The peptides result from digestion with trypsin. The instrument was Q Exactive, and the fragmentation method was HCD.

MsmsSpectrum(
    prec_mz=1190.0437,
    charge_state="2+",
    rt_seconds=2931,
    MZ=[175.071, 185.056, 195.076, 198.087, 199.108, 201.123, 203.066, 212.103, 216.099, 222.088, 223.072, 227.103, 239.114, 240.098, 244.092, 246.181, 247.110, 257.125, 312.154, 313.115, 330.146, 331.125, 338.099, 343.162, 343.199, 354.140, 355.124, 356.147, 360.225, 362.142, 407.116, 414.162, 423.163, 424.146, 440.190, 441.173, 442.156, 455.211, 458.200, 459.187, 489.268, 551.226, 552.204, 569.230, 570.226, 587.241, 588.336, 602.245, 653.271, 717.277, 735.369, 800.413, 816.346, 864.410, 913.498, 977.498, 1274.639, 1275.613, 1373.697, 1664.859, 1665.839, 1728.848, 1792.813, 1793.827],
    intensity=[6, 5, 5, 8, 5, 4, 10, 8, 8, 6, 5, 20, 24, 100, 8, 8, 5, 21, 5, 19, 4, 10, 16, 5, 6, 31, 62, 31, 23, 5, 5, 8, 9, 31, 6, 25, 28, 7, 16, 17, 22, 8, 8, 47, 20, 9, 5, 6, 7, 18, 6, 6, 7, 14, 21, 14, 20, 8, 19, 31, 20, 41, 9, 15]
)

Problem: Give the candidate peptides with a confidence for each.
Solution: QQDSQPEEVM(+15.99)DVLEM(+15.99)VENVK
Certainty: 0.99
Alternative assignments: none found

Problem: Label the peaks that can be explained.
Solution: 240.098 b2-NH3, 355.124 b3-NH3, 569.230 b5-H2O, 1728.848 y15-CH4SO, 356.147 internal PEE, 354.140 b3-H2O, 442.156 b4-NH3, 441.173 b4-H2O, 239.114 b2-H2O, 360.225 y3, 489.268 y4, 257.125 b2, 913.498 y8-CH4SO, 1274.639 y11-CH4SO, 227.103 internal PE, 313.115 internal QDS-H2O, 1373.697 y12-CH4SO, 717.277 internal PEEVM(+15.99)D, 459.187 b4, 1793.827 y15 13C, 977.498 y8, 864.410 y7, 331.125 internal QDS, 203.066 internal DS, 587.241 b5, 1792.813 y15, 246.181 y2, 244.092 internal QD, 198.087 internal SQ-H2O, 216.099 internal SQ, 455.211 internal PEEV, 175.071 internal DS-CO, 735.369 y6, 602.245 internal PEEVM(+15.99), 800.413 y7-CH4SO, 343.199 y3-NH3, 247.110 internal VM(+15.99), 588.336 y5, 343.162 internal VEN, 199.108 internal PE-CO, 185.056 internal DS-H2O

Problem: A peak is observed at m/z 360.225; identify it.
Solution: That peak, m/z 360.225, is y3: the last 3 residues (NVK), charge 1+.

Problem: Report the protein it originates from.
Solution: Pinin (PNN, Q9H307), residues 378 to 397.